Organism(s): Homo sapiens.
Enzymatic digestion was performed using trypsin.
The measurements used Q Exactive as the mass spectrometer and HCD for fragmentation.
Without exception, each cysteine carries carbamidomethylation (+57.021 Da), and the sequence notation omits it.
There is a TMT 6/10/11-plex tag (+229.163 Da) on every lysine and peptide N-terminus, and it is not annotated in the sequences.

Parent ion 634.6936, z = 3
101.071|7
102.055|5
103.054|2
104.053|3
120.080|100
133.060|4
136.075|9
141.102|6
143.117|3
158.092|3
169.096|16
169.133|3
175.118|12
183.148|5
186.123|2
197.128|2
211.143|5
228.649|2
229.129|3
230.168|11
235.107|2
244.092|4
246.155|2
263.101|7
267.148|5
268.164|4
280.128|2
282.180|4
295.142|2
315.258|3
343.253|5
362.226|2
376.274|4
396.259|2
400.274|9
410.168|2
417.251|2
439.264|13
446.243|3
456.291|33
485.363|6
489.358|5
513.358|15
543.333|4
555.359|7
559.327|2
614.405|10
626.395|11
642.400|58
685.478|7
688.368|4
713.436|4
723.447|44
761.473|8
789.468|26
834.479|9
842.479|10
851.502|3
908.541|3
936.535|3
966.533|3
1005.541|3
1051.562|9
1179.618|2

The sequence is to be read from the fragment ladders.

The precursor m/z of 634.6936 at charge 3+ translates to a neutral mass of 1901.059 Da.

y series from the C-terminal end, starting value H2O + H+ (19.018):
y1 175.118: +156.100 = R
y2 246.155: +71.037 = A
y4 456.291: +210.136 = possibly L/I + P
y5 555.359: +99.068 = V
y6 626.395: +71.036 = A
y7 723.447: +97.052 = P
y8 851.502: +128.055 = Q
y9 966.533: +115.031 = D
Mass difference, last y ion to MH+: 935.53 = a gap, not read here

The b ladder begins at 1.007 (a proton) and is read from the N-terminus:
b1 343.253: +342.246 = L/I with the terminal +229.16
b2 400.274: +57.021 = G
b3 513.358: +113.084 = L/I
b4 642.400: +129.042 = E
b5 789.468: +147.068 = F
b6 936.535: +147.067 = F
b7 1051.562: +115.027 = D
b8 1179.618: +128.056 = Q

These steps get as far as LGLEFFDQPAV[210.136]AR, leaving the gaps open. Read L as L or I.

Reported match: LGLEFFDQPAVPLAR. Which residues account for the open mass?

210.136 = PL (calculated 210.137)
Calculated mass 1901.061 Da; observed 1901.059 Da.

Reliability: 0.99
Labelled peaks:
120.080 imm(F)
642.400 b4+
723.447 y7+
456.291 y4+
789.468 b5+
169.096 PA internal
513.358 b3+
439.264 y4-NH3+
175.118 y1+
626.395 y6+
230.168 whole tag
614.405 a4+
1051.562 b7+
834.479 y8-NH3+
400.274 b2+
761.473 a5+
101.071 imm(Q)
555.359 y5+
263.101 FD internal
485.363 a3+
141.102 PA-CO internal
102.055 imm(E)
211.143 PL internal
183.148 PL-CO internal
343.253 b1+
267.148 FF-CO internal
282.180 PLA internal
268.164 PAV internal
244.092 DQ internal
229.129 y2-NH3+
169.133 VP-CO internal
966.533 y9+
315.258 a1+
936.535 b6+
908.541 a6+
158.092 y1-NH3+
851.502 y8+
246.155 y2+
197.128 VP internal
235.107 FD-CO internal
228.649 y4++
410.168 FFD internal
295.142 FF internal
1179.618 b8+
362.226 y7++
Probably co-isolated: ALEVAEYLTPVLK, 3+, precursor 635.39. Ions: y1+ 376.274, y2+ 489.358, b3+ 543.333, y4+ 685.478, b5+ 713.436, b6+ 842.479, b7+ 1005.541